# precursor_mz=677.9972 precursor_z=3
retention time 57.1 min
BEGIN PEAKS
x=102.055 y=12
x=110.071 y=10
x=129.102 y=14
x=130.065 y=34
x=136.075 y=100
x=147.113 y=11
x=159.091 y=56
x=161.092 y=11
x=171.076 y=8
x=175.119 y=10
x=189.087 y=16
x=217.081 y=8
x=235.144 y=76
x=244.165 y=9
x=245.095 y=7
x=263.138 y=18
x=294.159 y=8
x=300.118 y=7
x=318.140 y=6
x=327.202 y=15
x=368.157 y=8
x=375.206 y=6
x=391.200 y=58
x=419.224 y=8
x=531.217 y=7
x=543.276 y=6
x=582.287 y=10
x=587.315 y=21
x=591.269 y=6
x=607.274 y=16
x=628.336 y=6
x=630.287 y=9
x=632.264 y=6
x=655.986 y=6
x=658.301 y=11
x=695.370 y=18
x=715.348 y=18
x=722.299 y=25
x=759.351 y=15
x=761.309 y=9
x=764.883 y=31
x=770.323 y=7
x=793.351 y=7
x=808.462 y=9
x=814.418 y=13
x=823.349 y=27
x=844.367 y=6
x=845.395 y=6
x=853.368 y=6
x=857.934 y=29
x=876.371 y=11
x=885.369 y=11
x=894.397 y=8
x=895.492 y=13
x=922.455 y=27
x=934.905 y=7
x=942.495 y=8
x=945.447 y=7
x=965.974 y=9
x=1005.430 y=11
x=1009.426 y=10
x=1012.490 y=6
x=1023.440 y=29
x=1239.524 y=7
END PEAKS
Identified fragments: 175.119 y1+ +R, 587.315 y5+, 294.159 y5++, 845.395 y7+ +EE, 715.348 y12++, 764.883 y13++ +V, 814.418 y14++ +V, 857.934 y15++ +S, 922.455 y16++ +E, 965.974 y17++ +S, 189.087 b2+ +TS, 171.076 b2-H2O+, 300.118 b3-H2O+, 161.092 a2+, 102.055 imm E
Top candidate: TSESVVGRELEEEPSIDR (0.99)
Modifications: none
Elemental formula: C83H138N24O35
Theoretical neutral mass: 2030.9756 Da
Precursor mass error: -2.9 ppm
Source protein: Tetratricopeptide repeat protein (DWX27_04320, A0A412PGU3)
Location: 85-102
Organism: Bacteroides intestinalis
Neutral mass: 2030.970 Da
Residues whose order the peaks leave open: G7-E11, P14-D17
Likely interfering peptide: YVETHYTEWTDTDPM(ox)K, 3+, precursor 677.96. Ions: 147.113 y1+, 263.138 b2+, 391.200 y3+, 607.274 y5+, 630.287 b5+, 722.299 y6+, 793.351 b6+, 823.349 y7+, 894.397 b7+, 1009.426 y8+, 1023.440 b8+, 1239.524 y10+

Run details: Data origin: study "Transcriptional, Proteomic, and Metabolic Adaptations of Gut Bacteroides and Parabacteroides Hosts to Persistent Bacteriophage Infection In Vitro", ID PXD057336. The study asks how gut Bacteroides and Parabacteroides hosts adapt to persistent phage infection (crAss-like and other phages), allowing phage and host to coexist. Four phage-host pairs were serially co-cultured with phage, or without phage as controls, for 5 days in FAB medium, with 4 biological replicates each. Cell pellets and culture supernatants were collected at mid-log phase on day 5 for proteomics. Cleaved with trypsin. Measured on Orbitrap Exploris 480 (HCD).